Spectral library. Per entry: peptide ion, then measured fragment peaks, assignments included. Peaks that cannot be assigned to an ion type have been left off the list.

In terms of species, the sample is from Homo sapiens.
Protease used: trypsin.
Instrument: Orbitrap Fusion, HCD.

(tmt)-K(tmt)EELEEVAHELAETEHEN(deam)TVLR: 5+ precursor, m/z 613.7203
102.055	10	E immonium
110.071	100	H immonium
175.119	15	y1
209.103	5	int. AH
230.170	6	tag ion
267.109	12	int. HE
423.261	7	b3(2+)
435.227	26	y7(2+)
479.802	9	b4(2+)
488.320	21	y4
508.620	21	b9(3+)
544.324	24	b5(2+)
550.273	7	y9(2+)
551.635	44	b10(3+)
560.273	13	y14(3+)
560.607	15	y14(3+)+i
589.330	19	b11(3+)
603.347	40	y5
608.845	100	b6(2+)
610.121	9	precursor-H2O(5+)
610.318	12	precursor-NH3(5+)
610.522	10	precursor-NH3(5+)+i
610.721	5	precursor-NH3(5+)+2i
610.923	5	precursor-NH3(5+)+3i
650.312	17	y11(2+)
656.023	15	b13(3+)
658.380	66	b7(2+)
689.706	6	b14(3+)
693.898	95	b8(2+)
706.855	20	y12(2+)
714.374	5	y6-H2O
732.389	55	y6
771.376	20	y13(2+)
839.907	8	y14(2+)
840.405	9	y14(2+)+i
869.448	24	y7
998.490	9	y8
1099.534	9	y9
1228.579	6	y10
1299.620	8	y11
Assignment confidence: almost certain, 99%

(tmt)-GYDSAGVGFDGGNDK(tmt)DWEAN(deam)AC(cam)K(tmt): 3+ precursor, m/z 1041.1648
230.170	46	tag ion
287.191	7	b1
376.276	20	y1
536.308	12	y2
565.282	53	b3
607.344	100	y3
652.314	16	b4
722.370	29	y4
780.371	16	b6
790.913	41	y9(2+)
793.410	23	y5
851.448	8	a7
879.442	24	b7
922.450	10	y6
962.468	53	y13(2+)
1007.481	44	b16(2+)
1035.154	21	precursor-H2O(3+)
1083.532	7	b9
1108.528	32	y7
1122.023	18	y16(2+)
1165.039	18	b18(2+)
1198.559	47	b10
1200.076	9	y18(2+)
1200.567	30	b19(2+)
1258.073	43	b20(2+)
1279.104	18	y20(2+)
1293.594	8	b21(2+)
1541.674	23	b14
Assignment confidence: almost certain, 99%

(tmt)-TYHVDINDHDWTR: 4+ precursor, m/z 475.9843
110.071	100	H immonium
136.076	4	Y immonium
158.092	3	y1-NH3
159.092	3	W immonium
175.119	14	y1
201.124	17	int. DI-CO
215.103	4	int. VD
229.118	4	int. DI
230.170	5	tag ion
253.093	5	int. DH
259.140	4	y2-NH3
276.167	9	y2
303.223	4	a1
316.174	27	b3(2+)
331.218	22	b1
343.161	3	int. DIN
357.670	12	y5(2+)
365.708	4	b4(2+)
415.183	4	y6(2+)
423.222	37	b5(2+)
462.246	38	y3
463.693	3	y7-NH3(2+)
466.288	15	a2
472.204	10	y7(2+)
479.764	4	b6(2+)
480.564	4	b10(3+)
494.281	76	b2
528.746	7	y8(2+)
536.786	4	b7(2+)
577.274	42	y4
577.751	4	y9-NH3(2+)
586.260	15	y9(2+)
594.299	15	b8(2+)
603.346	8	a3
631.341	29	b3
635.795	7	y10(2+)
714.333	16	y5
730.406	3	b4
829.361	8	y6
845.437	3	b5
926.381	3	y7-NH3
943.404	12	y7
Assignment confidence: almost certain, 99%

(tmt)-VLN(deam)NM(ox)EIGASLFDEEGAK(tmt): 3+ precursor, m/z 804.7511
102.055	8	E immonium
120.081	39	F immonium
230.170	35	tag ion
329.238	9	b1
376.275	81	y1
442.322	15	b2
447.313	24	y2
504.334	100	y3
557.350	33	b3
633.377	49	y4
654.371	18	b4-NH3
671.393	35	b4
744.410	12	y5-H2O
762.420	34	y5
818.429	24	b5
877.446	63	y6
883.472	14	b6-CH4SO
947.471	83	b6
996.561	9	b7-CH4SO
1006.503	9	y7-H2O
1024.516	65	y7
1060.556	28	b7
1117.576	12	b8
1124.615	8	b9-CH4SO
1137.602	13	y8
1188.610	15	b9
1224.634	12	y9
1257.633	22	b10-H2O
1275.646	12	b10
1352.688	12	y11
Assignment confidence: almost certain, 98%